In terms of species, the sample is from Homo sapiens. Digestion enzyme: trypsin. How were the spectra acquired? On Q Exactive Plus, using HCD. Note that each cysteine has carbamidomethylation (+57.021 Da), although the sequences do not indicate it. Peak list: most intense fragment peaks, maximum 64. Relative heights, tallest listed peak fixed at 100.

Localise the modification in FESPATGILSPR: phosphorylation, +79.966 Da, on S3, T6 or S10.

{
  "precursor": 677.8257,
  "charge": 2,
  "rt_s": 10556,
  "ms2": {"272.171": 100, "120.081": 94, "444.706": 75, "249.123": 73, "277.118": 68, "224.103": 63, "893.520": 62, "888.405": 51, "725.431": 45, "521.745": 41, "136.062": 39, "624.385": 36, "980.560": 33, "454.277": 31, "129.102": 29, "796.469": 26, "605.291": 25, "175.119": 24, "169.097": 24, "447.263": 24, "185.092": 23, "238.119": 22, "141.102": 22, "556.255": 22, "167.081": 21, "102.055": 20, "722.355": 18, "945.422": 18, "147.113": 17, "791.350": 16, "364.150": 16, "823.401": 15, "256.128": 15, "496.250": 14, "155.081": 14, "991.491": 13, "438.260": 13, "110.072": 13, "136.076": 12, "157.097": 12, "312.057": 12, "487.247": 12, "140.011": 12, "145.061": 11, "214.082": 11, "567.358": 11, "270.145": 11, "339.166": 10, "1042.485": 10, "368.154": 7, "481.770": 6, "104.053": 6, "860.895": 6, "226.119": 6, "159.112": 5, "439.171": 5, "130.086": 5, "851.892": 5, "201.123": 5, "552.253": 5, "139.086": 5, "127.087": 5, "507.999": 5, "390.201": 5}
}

The ions y3 at 439.171, y4 at 552.253 and y6 at 722.355 fit S10 and not T6. The observation of b3 at 364.150, y6 at 722.355 and y7 at 823.401 is consistent with S10 and inconsistent with S3. The modification is on S10: FESPATGILS(+79.97)PR.

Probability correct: 99%
Peaks accounted for:
* 272.171 = y2
* 120.081 = immonium F
* 249.123 = a2
* 277.118 = b2
* 893.520 = y9-H3PO4
* 725.431 = y7-H3PO4
* 624.385 = y6-H3PO4
* 980.560 = y10-H3PO4
* 454.277 = y4-H3PO4
* 796.469 = y8-H3PO4
* 175.119 = y1
* 169.097 = internal PA
* 447.263 = y9-H3PO4++
* 185.092 = internal SP
* 238.119 = internal SPA-H2O
* 141.102 = internal PA-CO
* 167.081 = internal SP-H2O
* 102.055 = immonium E
* 722.355 = y6
* 364.150 = b3
* 823.401 = y7
* 256.128 = internal SPA
* 496.250 = y9++
* 991.491 = y9
* 157.097 = internal SP-CO
* 487.247 = y9-H2O++
* 567.358 = y5-H3PO4
* 270.145 = internal PAT
* 439.171 = y3
* 552.253 = y4